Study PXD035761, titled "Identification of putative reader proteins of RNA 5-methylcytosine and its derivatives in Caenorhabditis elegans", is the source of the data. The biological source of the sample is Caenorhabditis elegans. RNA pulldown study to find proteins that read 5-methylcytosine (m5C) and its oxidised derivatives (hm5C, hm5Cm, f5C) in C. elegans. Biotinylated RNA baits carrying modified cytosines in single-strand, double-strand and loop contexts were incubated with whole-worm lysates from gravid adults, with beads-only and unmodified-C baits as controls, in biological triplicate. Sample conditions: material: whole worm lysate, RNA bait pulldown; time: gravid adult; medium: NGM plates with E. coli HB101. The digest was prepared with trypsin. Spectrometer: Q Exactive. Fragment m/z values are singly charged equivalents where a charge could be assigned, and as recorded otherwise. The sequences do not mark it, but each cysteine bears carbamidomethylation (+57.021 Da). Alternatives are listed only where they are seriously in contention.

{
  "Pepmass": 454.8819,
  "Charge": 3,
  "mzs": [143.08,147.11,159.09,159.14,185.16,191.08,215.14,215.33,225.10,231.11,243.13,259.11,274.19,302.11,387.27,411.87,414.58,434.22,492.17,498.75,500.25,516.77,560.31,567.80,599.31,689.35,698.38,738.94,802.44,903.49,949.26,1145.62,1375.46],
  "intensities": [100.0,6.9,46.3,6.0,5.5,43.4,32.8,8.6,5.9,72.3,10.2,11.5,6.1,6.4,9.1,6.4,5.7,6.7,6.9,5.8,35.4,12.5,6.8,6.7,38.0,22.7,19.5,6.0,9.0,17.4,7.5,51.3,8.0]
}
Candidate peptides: {"EFSDWVVSHEK": "90%"}
Monoisotopic mass: 1361.6252 Da; Error: -1.0 ppm; Share of listed intensity explained: 27%; Observed mass: 1361.624 Da; Residues the ladder does not order: F2-W5, S8-E10
Fragment matches: 147.11 y(1) | 159.09 W immonium | 259.11 b(2)-H2O | 411.87 y(10)^3 | 434.22 y(7)-NH3^2 | 500.25 y(4) | 599.31 y(5) | 698.38 y(6)